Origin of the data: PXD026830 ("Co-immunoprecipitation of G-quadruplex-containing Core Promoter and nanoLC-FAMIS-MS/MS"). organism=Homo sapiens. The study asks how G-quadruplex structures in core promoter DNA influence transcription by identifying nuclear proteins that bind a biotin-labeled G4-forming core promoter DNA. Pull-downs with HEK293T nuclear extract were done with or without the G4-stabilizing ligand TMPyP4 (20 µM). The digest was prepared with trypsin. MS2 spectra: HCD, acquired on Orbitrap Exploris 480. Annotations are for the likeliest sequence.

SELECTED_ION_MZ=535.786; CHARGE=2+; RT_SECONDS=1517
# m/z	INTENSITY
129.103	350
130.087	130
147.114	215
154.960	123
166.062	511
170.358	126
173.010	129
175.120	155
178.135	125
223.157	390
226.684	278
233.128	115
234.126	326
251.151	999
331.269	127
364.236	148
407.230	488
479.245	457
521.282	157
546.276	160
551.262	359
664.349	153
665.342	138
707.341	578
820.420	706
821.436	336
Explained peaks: b(2) = 251.151; y(7) = 820.420; y(6) = 707.341; y(3) = 407.230; y(8)++ = 479.245; a(2) = 223.157; y(1)-H2O = 129.103; y(1) = 147.114; y(4) = 521.282; b(6) = 664.349; b(3) = 364.236; y(1)-NH3 = 130.087
Match: IHIGENPYK
Assignment confidence: 99%
Modifications: none; Calculated monoisotopic mass: 1069.5556 Da; Protein: Zinc finger protein 629 (ZNF629, Q9UEG4); Position in protein: 590-598; Order not shown by the fragments: G4-E5, P7-Y8